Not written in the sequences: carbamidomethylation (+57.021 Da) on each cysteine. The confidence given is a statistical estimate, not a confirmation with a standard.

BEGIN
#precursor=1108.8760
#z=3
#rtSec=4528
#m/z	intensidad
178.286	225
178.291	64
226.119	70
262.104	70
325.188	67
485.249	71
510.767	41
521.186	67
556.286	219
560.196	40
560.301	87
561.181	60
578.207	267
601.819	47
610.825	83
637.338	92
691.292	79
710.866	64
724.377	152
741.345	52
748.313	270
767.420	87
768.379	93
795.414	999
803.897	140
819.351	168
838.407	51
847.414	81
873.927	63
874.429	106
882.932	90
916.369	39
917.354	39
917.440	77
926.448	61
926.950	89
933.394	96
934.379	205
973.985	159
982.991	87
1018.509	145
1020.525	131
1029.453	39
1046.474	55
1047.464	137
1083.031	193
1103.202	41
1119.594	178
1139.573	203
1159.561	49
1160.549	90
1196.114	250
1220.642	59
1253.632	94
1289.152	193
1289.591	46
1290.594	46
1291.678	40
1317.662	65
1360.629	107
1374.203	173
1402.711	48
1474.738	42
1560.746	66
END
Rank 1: RAAGEAPAAPQVTAEDASASLAELLN[Deamidated]AGLGGSDNE (confidence 85%); or another sequence or form (confidence 15%)
Modifications: deamidation on N26; Theoretical neutral mass: 3323.5753 Da; Precursor error: +9.3 ppm; Intensity explained: 93%; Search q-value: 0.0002; From protein: DNA-directed RNA polymerase subunit beta' (rpoC, P0A8T8); Residues: 1373-1407; Neutral mass: 3323.606 Da; Residues whose order the peaks leave open: R1-E5, P7-A8, P10-Q11, G31-S32, N34-E35
Peak annotations: y(2) = 262.10; y(5) = 521.19; y(6) = 578.21; y(7) = 691.29; y(8) = 748.31; y(9) = 819.35; y(10) = 934.38; y(11) = 1047.46; y(12) = 1160.55; y(13) = 1289.59; y(14) = 1360.63; y(16) = 1560.75; b(5) = 485.25; b(6) = 556.29; b(8) = 724.38; b(9) = 795.41; b(11) = 1020.53; b(11) 2+ = 510.77; b(12) = 1119.59; b(12) 2+ = 560.30; b(13) = 1220.64; b(13) 2+ = 610.83; b(14) = 1291.68; b(15) 2+ = 710.87; b(16) 2+ = 768.38; b(17) 2+ = 803.90; b(18) 2+ = 847.41; b(19) 2+ = 882.93; b(20) 2+ = 926.45; b(21) 2+ = 982.99; b(22) 2+ = 1018.51; b(23) 2+ = 1083.03; b(24) 2+ = 1139.57; b(25) 2+ = 1196.11; b(26) 2+ = 1253.63; b(27) 2+ = 1289.15; b(28) 2+ = 1317.66; b(29) 2+ = 1374.20; b(30) 2+ = 1402.71; b(32) 2+ = 1474.74; y(6)-H2O = 560.20; y(6)-NH3 = 561.18; y(10)-H2O = 916.37; y(10)-NH3 = 917.35; y(11)-H2O = 1029.45; b(13)-H2O 2+ = 601.82; b(14)-H2O 2+ = 637.34; b(18)-H2O 2+ = 838.41; b(19)-H2O 2+ = 873.93; b(20)-H2O 2+ = 917.44; b(21)-H2O 2+ = 973.99; a(9) = 767.42; prec-NH3 3+ = 1103.20; int PQ = 226.12; int PQV = 325.19; b(19)-H2O 2+ isotope = 874.43; b(20) 2+ isotope = 926.95; y(13) isotope = 1290.59

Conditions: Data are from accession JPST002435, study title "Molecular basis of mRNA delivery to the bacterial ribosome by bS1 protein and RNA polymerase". The sample comes from Escherichia coli. Digestion: trypsin. MS2 spectra: HCD, acquired on Orbitrap Fusion Lumos.